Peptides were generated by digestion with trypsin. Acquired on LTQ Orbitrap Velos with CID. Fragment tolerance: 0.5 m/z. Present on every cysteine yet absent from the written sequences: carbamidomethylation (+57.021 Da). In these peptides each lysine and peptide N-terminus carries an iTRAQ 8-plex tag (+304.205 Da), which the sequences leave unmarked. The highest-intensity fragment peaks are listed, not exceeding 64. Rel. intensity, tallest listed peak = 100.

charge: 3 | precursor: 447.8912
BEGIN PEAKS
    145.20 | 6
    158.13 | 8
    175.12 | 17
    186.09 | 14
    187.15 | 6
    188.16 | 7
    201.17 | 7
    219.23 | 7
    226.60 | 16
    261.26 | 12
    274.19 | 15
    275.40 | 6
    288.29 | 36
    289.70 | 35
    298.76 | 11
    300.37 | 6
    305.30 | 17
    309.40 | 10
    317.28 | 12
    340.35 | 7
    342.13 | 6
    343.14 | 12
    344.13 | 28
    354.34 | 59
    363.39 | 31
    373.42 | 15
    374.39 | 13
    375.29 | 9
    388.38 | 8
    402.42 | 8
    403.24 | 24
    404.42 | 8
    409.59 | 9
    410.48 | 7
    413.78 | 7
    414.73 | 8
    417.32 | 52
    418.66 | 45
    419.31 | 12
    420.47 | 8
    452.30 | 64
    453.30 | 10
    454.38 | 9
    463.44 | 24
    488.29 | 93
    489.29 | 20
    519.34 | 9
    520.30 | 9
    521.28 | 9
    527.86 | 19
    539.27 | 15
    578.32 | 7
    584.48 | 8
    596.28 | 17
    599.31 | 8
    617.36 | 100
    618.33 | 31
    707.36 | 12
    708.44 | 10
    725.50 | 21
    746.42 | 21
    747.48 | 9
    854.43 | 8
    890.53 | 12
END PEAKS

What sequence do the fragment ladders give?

Precursor record: m/z 447.8912 | charge 3+ | neutral mass 1340.652 Da.

From the C-terminus, the y series, with water plus one proton (19.018) as its origin:
y1 175.12: +156.10 = R
y2 288.29: +113.17 = L/I
y3 417.32: +129.03 = E
y4 488.29: +70.97 = A
y5 617.36: +129.07 = E
y6 746.42: +129.06 = E
y8 890.53: +144.11 = possibly G + S
The whole peptide (MH+) lies 451.13 above the last y ion, matching possibly F, or M(+15.99), after taking off the terminal +304.21

b-ion ladder, read starting at the N-terminus, from a single proton (1.007):
b1 452.30: +451.29 = possibly F, or M(+15.99), after taking off the terminal +304.21
b2 539.27: +86.97 = S
b3 596.28: +57.01 = G
b4 725.50: +129.22 = E
b5 854.43: +128.93 = E

Together the steps give (451.29 Da)SGEEAELR, with each open stretch written as its mass. Each L may be isoleucine.

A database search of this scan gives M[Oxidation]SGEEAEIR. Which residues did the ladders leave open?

451.29 = [iTRAQ8plex]-M[Oxidation] (calculated 451.241)
Calculated mass 1340.655 Da; observed 1340.652 Da.

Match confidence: 99%
Peaks accounted for: y1-NH3 (158.13), y1 (175.12), y2 (288.29), y5-H2O^2 (300.37), y5^2 (309.40), b4-H2O^2 (354.34), b4^2 (363.39), y7^2 (402.42), y3 (417.32), b5-H2O^2 (418.66), b1 (452.30), b1 isotope (453.30), b6^2 (463.44), y4 (488.29), y4 isotope (489.29), b7^2 (527.86), b2 (539.27), b3-H2O (578.32), b8^2 (584.48), b3 (596.28), y5-H2O (599.31), y5 (617.36), y5 isotope (618.33), b4-H2O (707.36), b4 (725.50), y6 (746.42), y6 isotope (747.48), b5 (854.43), y8 (890.53)